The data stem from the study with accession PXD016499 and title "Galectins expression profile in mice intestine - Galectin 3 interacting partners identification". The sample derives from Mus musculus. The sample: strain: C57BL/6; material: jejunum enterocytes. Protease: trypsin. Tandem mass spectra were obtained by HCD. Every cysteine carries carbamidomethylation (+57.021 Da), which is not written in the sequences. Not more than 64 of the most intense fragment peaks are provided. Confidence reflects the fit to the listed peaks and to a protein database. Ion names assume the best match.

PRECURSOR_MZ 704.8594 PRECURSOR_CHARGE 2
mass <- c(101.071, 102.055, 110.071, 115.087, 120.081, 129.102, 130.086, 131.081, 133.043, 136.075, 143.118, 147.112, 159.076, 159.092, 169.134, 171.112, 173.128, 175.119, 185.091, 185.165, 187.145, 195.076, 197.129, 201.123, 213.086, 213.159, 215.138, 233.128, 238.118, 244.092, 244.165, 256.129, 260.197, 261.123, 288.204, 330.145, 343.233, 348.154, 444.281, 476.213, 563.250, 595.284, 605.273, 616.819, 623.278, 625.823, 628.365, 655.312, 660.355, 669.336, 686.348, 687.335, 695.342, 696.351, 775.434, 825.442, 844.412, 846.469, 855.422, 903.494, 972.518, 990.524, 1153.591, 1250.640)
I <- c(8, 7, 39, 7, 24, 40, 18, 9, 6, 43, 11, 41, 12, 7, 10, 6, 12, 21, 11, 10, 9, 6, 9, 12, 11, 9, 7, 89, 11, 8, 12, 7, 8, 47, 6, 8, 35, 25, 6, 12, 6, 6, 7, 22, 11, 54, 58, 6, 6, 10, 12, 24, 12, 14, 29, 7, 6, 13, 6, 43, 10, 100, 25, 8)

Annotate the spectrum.
147.112 is y1 +K | 343.233 is y3 +PV | 444.281 is y4 +T | 628.365 is y6 +PS | 775.434 is y7 +F | 846.469 is y8 +A | 903.494 is y9 +G | 990.524 is y10 +S | 1153.591 is y11 +Y | 1250.640 is y12 +P | 625.823 is y12++ | 669.336 is y13++ +S | 159.076 is b2 +AS | 256.129 is b3 +P | 563.250 is b6 +YSG | 129.102 is y1-H2O | 130.086 is y1-NH3 | 972.518 is y10-H2O | 616.819 is y12-H2O++ | 238.118 is b3-H2O | 131.081 is a2 | 696.351 is p-NH3++ | 169.134 is int. PV-CO | 185.091 is int. SP | 197.129 is int. PV | 233.128 is int. PY-CO | 261.123 is int. PY | 330.145 is int. SPY-H2O | 348.154 is int. SPY | 476.213 is int. PYSGA | 623.278 is int. PYSGAF | 120.081 is imm. F | 136.075 is imm. Y

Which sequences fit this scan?
ASPYSGAFPSTPVK
Chance of being right: 99%
Not ruled out: none found

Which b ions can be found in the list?
b2, b3 and b6.

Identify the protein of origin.
Sucrase-isomaltase, intestinal (Mgam, A0A571BF69), residues 2786 to 2799.